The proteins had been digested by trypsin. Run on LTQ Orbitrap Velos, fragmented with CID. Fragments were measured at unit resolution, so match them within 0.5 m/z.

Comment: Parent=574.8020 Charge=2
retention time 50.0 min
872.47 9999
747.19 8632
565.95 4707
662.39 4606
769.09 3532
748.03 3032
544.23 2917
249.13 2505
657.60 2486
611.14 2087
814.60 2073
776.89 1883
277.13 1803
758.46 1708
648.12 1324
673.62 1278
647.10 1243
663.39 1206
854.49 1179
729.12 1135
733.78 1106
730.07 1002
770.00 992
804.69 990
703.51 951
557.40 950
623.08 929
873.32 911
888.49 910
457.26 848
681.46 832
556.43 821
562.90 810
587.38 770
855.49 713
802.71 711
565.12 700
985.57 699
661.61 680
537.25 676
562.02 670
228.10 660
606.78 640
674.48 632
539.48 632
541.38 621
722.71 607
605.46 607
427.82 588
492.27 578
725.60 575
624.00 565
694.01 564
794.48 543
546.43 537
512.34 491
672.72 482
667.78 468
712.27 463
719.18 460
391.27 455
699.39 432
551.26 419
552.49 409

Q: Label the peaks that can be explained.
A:
457.26 y3
544.23 y4
758.46 y6
872.47 y7
277.13 b2
391.27 b3
492.27 b4
605.46 b5
854.49 y7-H2O
587.38 b5-H2O
249.13 a2
565.95 parent-H2O++
873.32 y7 13C

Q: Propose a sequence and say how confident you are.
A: YLNTLSYFK (0.99)